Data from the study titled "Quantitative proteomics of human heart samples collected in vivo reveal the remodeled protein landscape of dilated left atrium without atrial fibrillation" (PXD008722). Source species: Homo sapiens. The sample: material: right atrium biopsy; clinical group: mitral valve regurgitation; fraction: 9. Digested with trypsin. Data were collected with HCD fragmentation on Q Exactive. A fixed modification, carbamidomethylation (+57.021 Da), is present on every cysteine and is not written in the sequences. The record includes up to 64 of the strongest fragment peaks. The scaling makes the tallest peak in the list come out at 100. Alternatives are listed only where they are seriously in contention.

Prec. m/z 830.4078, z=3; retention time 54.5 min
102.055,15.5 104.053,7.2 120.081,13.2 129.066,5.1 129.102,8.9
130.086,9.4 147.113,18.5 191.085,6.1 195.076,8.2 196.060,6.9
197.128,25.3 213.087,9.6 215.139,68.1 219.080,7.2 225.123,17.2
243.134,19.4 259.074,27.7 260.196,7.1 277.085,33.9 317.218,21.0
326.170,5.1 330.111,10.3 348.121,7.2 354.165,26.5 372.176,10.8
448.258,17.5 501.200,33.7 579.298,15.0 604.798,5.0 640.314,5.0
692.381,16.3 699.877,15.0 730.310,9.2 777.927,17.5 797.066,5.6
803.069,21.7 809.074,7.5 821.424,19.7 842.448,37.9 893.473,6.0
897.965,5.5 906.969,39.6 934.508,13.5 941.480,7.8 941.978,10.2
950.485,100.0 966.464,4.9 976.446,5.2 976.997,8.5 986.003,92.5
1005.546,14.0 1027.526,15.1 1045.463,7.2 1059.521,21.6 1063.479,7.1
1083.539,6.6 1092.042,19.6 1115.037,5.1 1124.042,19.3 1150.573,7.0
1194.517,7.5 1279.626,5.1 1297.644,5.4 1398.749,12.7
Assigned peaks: 147.113 y1 +K; 260.196 y2 +L; 317.218 y3 +G; 448.258 y4 +M; 579.298 y5 +M; 692.381 y6 +I; 821.424 y7 +E; 934.508 y8 +L; 1005.546 y9 +A; 1398.749 y13; 699.877 y13^2; 777.927 y14^2 +R; 842.448 y15^2 +E; 906.969 y16^2 +E; 950.485 y17^2 +S; 986.003 y18^2 +A; 1059.521 y19^2 +M[Oxidation]; 1124.042 y20^2 +E; 243.134 b2 +EI; 372.176 b3 +E; 129.102 y1-H2O; 130.086 y1-NH3; 897.965 y16-H2O^2; 941.480 y17-H2O^2; 941.978 y17-NH3^2; 976.997 y18-H2O^2; 1027.526 y19-CH4SO^2; 1092.042 y20-CH4SO^2; 1115.037 y20-H2O^2; 225.123 b2-H2O; 354.165 b3-H2O; 501.200 b4-H2O; 102.055 a1; 215.139 a2; 809.074 precursor-CH4SO^3; 191.085 int. M[Oxidation]A-CO; 219.080 int. M[Oxidation]A; 259.074 int. EM[Oxidation]-H2O; 277.085 int. EM[Oxidation]; 330.111 int. EM[Oxidation]A-H2O; 348.121 int. EM[Oxidation]A; 104.053 M immonium
Ranked matches:
#1 EIEM[Oxidation]ASEERPPAQALEIMMGLK	high
Modified residues: oxidation on M4
Molecular formula: C105H177N27O36S3
Theoretical neutral mass: 2488.2012 Da
Mass error: +0.2 ppm
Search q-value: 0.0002
Source protein: Microtubule-associated protein 4 (MAP4, P27816)
Residues: 225-246
Protein's organism: Homo sapiens
Measured neutral mass: 2488.202 Da
Order not shown by the fragments: E1-I2, P10-Q13